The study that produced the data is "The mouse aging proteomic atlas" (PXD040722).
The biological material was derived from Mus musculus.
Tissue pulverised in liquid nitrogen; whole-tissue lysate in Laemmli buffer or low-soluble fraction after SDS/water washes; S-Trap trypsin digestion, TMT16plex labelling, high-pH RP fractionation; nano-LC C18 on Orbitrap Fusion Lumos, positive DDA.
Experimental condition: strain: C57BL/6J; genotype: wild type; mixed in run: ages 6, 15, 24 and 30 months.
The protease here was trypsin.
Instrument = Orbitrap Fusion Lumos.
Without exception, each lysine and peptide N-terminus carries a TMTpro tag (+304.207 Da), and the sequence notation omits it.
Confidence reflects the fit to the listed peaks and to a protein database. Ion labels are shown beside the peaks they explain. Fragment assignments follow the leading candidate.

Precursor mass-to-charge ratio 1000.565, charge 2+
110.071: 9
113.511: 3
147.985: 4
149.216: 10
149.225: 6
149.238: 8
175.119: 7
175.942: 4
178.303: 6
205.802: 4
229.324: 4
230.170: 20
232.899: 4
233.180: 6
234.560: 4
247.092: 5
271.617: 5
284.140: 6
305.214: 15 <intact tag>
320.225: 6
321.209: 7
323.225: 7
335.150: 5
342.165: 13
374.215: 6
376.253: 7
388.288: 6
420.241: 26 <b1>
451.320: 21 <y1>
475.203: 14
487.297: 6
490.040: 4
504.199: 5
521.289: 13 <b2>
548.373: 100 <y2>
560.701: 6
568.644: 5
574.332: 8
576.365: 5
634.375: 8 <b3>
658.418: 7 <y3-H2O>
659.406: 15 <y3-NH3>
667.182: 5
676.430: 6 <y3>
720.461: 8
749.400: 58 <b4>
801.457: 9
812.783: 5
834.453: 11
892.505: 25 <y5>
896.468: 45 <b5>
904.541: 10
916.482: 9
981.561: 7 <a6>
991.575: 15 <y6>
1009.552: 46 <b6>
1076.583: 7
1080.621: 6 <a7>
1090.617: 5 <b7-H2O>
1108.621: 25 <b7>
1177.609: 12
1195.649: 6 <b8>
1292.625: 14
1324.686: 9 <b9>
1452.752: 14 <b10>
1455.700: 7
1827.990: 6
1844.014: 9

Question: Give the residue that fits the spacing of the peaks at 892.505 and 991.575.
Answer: For a gap of 99.070, the match is valine (V), with residue mass 99.068.

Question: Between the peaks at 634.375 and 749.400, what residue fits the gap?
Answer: The observed gap, 115.025, agrees with the residue mass of aspartate (D), 115.027.

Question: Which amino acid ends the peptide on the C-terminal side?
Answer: Lysine [K].

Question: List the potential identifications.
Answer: DTLDFLVSEQPK (very strong)

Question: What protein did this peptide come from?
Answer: Aldehyde oxidase 4 (Aox4, Q3TYQ9), residues 318 to 329.